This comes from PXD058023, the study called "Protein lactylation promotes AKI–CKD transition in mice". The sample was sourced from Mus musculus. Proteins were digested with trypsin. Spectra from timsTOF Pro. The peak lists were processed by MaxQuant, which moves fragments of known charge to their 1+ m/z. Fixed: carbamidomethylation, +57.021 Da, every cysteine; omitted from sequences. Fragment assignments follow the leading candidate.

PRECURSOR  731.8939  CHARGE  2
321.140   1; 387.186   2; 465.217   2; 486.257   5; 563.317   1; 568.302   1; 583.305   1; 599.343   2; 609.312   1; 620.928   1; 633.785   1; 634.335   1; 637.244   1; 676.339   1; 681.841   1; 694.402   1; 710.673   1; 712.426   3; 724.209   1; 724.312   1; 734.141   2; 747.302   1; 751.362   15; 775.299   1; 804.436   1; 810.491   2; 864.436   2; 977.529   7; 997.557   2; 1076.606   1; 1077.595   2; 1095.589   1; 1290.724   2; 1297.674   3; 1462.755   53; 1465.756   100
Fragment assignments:
y7: 751.362
y8 +L: 864.436
y9 +L: 977.529
y10 +V: 1076.606
y11 +K(+86.04): 1290.724
b3 +GDK(+86.04): 387.186
b4 +V: 486.257
b5 +L: 599.343
b6 +L: 712.426
b6-H2O: 694.402
Match: GDK(+86.04)VLLPEYGGTK
Estimated probability: 40%
Other possibilities: -
Observed mass: 1461.773 Da